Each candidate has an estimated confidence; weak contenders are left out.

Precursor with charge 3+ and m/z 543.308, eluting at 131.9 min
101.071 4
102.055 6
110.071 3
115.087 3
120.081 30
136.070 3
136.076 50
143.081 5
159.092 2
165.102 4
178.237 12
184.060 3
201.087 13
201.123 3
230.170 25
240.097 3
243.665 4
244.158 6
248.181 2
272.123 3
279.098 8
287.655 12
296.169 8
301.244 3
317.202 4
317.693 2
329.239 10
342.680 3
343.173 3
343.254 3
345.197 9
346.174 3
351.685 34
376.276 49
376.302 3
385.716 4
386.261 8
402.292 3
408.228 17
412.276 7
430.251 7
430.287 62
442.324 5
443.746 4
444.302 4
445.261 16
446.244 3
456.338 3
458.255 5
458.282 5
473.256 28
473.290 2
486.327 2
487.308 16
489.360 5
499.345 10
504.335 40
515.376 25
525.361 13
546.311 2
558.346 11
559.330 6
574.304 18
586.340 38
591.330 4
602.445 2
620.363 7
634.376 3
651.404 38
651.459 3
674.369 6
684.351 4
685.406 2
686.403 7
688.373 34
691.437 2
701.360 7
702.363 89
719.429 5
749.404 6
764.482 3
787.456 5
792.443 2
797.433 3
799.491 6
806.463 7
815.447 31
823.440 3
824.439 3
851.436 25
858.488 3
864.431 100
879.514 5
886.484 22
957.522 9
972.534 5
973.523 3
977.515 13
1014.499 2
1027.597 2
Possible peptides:
  [+229.1629]-DQIYDIFQK[+229.1629] (confidence 0.99)
Modified residues: a TMT 6/10/11-plex tag on the N-terminus and a TMT 6/10/11-plex tag on K9
Calculated mass: 1626.9023 Da
Matched intensity: 42%
Bonds covered: 8 of 8
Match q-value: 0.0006
Organism: Felis catus
Measured neutral mass: 1626.902 Da
Stretches of unproven order: none
Explained peaks: Q immonium 101.071; F immonium 120.081; Y immonium 136.076; tag ion 230.170; y2-NH3^2 244.158; a1 317.202; y3-NH3^2 317.693; b1 345.197; y1 376.276; a2 445.261; b2 473.256; y2-H2O 486.327; y2-NH3 487.308; y2 504.335; a3 558.346; b3 586.340; y3-NH3 634.376; y3 651.404; b4 749.404; y4 764.482; b5 864.431; y5 879.514; b6 977.515

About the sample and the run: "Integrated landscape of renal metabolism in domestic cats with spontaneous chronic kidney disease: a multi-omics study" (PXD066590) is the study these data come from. Sample organism: Felis catus. The sample: material: kidney medulla. Enzyme used for proteolysis: trypsin. Instrument used: Orbitrap Fusion Lumos.